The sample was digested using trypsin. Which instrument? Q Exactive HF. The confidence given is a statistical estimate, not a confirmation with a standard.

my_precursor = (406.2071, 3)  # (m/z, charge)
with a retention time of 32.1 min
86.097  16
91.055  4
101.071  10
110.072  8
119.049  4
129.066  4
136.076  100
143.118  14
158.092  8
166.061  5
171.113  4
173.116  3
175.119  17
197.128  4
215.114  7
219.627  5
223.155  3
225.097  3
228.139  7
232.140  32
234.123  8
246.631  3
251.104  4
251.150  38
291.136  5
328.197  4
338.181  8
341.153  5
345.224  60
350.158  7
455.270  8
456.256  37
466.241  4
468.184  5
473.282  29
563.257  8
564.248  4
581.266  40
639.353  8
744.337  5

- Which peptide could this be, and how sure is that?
  LHSQDYQIGR (99%)

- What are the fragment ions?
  {"136.076": "imm Y", "345.224": "y3", "581.266": "b5", "251.150": "b2", "456.256": "y4-NH3", "232.140": "y2", "473.282": "y4", "175.119": "y1", "86.097": "imm L/I", "143.118": "int. IG-CO", "101.071": "imm Q", "563.257": "b5-H2O", "338.181": "b3", "455.270": "y4-H2O", "110.072": "imm H", "158.092": "y1-NH3", "215.114": "y2-NH3", "468.184": "int. HSQD", "291.136": "b5++", "466.241": "b4", "328.197": "y3-NH3", "171.113": "int. IG", "223.155": "a2", "225.097": "int. HS", "173.116": "y3++"}

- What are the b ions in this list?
  b2, b3, b4 and b5.